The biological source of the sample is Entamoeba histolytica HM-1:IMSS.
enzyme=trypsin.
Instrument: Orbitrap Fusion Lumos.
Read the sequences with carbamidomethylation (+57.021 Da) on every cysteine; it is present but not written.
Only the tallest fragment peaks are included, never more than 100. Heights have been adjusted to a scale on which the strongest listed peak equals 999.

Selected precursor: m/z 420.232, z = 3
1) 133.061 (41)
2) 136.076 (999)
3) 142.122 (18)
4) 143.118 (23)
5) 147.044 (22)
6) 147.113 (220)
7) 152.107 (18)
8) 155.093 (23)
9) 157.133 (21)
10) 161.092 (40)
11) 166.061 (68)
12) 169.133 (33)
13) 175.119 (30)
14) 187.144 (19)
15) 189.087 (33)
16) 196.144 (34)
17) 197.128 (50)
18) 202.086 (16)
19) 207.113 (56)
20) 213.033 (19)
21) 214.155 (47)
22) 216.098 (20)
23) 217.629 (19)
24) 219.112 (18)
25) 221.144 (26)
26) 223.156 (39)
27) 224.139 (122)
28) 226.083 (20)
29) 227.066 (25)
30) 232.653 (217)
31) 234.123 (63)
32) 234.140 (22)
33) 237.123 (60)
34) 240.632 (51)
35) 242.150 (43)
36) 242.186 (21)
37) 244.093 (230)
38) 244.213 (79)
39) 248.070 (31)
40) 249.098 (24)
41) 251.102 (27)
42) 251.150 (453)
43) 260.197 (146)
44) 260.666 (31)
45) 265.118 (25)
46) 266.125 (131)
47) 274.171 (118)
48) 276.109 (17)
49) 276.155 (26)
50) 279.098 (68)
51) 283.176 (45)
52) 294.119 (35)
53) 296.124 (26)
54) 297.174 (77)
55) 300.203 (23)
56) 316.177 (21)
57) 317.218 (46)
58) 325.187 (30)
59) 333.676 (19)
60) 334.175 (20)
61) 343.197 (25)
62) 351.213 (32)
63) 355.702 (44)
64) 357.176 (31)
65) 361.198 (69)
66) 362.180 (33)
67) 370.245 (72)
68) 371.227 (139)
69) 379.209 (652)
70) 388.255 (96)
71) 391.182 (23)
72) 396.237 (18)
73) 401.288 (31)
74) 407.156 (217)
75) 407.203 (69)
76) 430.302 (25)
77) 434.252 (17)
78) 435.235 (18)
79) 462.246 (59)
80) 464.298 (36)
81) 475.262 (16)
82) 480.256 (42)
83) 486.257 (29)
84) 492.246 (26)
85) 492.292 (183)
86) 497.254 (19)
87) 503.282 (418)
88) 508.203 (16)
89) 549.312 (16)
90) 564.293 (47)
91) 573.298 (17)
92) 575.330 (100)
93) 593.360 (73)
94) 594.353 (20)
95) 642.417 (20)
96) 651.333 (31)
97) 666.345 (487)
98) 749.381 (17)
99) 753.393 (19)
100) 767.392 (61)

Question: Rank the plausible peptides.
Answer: IHQLTYDQIK, 99%

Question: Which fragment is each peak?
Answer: y1 (147.113), y2 (260.197), y3 (388.255), y4 (503.282), y5 (666.345), y5^2 (333.676), y6 (767.392), y9^2 (573.298), b2 (251.150), b3 (379.209), b4 (492.292), b5^2 (297.174), y2-H2O (242.186), y3-H2O (370.245), y3-NH3 (371.227), y4-NH3 (486.257), y6-H2O (749.381), y9-H2O^2 (564.293), b3-H2O (361.198), b3-NH3 (362.180), b4-NH3 (475.262), b5-H2O (575.330), a2 (223.156), a3 (351.213), a4 (464.298), internal QL-CO (214.155), internal DQ-CO (216.098), internal TY-CO (237.123), internal QL (242.150), internal DQ (244.093), internal YD-CO (251.102), internal TY (265.118), internal HQ (266.125), internal YD (279.098), internal QLT-H2O (325.187), internal QLT (343.197), internal DQI (357.176), internal YDQ (407.156), internal HQLT (480.256), internal TYDQ (508.203), Y immonium (136.076)